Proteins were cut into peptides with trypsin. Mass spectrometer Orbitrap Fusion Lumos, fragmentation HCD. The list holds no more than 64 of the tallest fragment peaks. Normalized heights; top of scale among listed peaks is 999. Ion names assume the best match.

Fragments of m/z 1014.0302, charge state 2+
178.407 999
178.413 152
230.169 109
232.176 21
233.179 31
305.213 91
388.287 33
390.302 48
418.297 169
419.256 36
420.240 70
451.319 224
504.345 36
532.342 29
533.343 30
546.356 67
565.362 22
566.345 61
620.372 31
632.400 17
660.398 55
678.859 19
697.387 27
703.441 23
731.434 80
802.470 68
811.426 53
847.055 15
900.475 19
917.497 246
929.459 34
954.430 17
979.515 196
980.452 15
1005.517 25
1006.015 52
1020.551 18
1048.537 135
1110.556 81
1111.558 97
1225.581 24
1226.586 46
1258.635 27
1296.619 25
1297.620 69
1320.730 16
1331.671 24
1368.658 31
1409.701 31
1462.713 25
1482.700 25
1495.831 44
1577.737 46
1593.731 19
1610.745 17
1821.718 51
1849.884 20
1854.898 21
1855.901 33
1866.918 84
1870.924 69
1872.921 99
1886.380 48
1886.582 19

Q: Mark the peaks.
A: 451.319 [y(1) +K(+304.21)], 566.345 [y(2) +D], 697.387 [y(3) +M], 811.426 [y(4) +N], 979.515 [y(6) +PA], 1110.556 [y(7) +M], 1225.581 [y(8) +D], 1296.619 [y(9) +A], 418.297 [b(1) +(+304.21)-L], 546.356 [b(2) +Q], 660.398 [b(3) +N], 731.434 [b(4) +A], 802.470 [b(5) +A], 917.497 [b(6) +D], 1048.537 [b(7) +M], 900.475 [b(6)-NH3], 390.302 [a(1)], 632.400 [a(3)], 703.441 [a(4)], 1005.517 [parent-NH3++], 305.213 [intact tag], 1006.015 [parent-NH3++ M+1], 1111.558 [y(7) M+1]

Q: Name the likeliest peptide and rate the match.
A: (+304.21)-LQNAADMPANMDK(+304.21) (secure)

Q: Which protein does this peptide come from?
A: Cytosolic purine 5'-nucleotidase (NT5C2, P49902), residues 9 to 21.

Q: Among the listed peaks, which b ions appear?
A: b1, b2, b3, b4, b5, b6 and b7.